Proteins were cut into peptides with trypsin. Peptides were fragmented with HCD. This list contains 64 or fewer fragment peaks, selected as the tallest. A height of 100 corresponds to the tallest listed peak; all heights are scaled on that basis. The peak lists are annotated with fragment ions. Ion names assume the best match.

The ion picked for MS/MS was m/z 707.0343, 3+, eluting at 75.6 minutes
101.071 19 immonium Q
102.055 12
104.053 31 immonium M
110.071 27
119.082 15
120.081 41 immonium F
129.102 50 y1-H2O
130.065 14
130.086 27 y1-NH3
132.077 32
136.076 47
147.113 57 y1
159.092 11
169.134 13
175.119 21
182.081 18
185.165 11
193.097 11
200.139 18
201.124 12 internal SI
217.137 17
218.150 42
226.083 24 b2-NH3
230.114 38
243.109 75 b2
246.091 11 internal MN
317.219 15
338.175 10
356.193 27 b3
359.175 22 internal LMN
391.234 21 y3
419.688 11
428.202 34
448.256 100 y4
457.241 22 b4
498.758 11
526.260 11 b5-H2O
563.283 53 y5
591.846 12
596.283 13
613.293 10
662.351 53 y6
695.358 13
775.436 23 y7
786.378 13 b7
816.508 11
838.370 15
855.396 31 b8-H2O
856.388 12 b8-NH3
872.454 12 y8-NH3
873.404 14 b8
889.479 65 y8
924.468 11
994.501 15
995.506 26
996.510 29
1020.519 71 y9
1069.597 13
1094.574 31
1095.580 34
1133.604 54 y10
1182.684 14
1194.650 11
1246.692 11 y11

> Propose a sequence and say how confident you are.
NQLTSNQSILMNLVDGPFK
ID confidence: confident

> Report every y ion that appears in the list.
y1, y3, y4, y5, y6, y7, y8, y9, y10 and y11.

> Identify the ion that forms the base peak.
That peak, m/z 448.256, is y4: the last 4 residues (GPFK), charge 1+.

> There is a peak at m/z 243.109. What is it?
The peak at m/z 243.109 belongs to b2, i.e. the first 2 residues (NQ), charge 1+.

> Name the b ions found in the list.
b2, b3, b4, b7 and b8.